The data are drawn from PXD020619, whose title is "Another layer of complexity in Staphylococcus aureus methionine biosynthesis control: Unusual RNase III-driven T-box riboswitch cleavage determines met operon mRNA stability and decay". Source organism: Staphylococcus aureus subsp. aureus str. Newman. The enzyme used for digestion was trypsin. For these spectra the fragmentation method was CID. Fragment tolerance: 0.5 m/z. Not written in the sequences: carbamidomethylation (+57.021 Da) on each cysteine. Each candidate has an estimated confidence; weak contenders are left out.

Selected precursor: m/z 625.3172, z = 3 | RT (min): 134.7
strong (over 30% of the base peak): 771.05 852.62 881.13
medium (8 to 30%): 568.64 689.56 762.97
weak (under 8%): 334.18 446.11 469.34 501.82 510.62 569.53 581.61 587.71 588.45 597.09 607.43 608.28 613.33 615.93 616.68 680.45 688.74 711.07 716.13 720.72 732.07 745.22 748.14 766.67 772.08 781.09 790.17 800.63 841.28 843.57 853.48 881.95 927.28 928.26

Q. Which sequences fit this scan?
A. LGYYEIDEWK[Label:13C(6)15N(2)]DWLK[Label:13C(6)15N(2)], probability 99%

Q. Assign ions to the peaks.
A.
- y10^2, 689.56
- y11^2, 771.05
- y12^2, 852.62
- y13^2, 881.13
- b3, 334.18
- y8^2 or y12^3, 568.64

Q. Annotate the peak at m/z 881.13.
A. Identity of m/z 881.13: y13^2 - the last 13 residues (GYYEIDEWKDWLK), charge 2+.

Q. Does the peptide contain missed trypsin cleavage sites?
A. No, none.

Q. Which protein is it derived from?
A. Probable tRNA-dihydrouridine synthase (dus, P67716), residues 146 to 159.

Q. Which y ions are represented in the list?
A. y10, y11, y12 and y13.